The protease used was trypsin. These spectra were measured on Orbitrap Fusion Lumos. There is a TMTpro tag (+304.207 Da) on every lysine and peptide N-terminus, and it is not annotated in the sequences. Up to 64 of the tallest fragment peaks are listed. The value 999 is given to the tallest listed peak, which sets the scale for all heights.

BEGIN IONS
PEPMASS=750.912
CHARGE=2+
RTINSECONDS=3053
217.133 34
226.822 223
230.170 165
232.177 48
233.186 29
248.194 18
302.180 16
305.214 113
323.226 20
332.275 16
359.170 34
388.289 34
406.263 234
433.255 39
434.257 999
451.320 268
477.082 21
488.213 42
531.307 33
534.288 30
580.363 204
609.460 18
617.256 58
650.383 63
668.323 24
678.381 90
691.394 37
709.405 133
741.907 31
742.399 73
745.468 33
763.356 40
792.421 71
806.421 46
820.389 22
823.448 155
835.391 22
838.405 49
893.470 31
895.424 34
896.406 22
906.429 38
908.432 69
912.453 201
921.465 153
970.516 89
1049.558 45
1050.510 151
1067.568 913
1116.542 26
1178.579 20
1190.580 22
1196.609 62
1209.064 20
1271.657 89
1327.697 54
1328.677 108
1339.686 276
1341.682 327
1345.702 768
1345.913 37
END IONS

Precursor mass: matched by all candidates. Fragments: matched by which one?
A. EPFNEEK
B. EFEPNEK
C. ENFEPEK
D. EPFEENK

Pick A, EPFNEEK.

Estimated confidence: firm
Ion assignments:
- 434.26: b1
- 1067.57: y6
- 451.32: y1
- 406.26: a1
- 580.36: y2
- 823.45: y4
- 921.47: b5
- 1050.51: b6
- 709.41: y3
- 305.21: tag ion
- 678.38: b3
- 970.52: y5
- 742.40: precursor-NH3^2+
- 792.42: b4
- 650.38: a3
- 617.26: PFNEE internal
- 806.42: y4-NH3
- 1049.56: y6-H2O
- 488.21: PFNE internal
- 691.39: y3-H2O
- 359.17: PFN internal
- 531.31: b2
- 893.47: a5
- 741.91: precursor-H2O^2+
- 534.29: y6^2+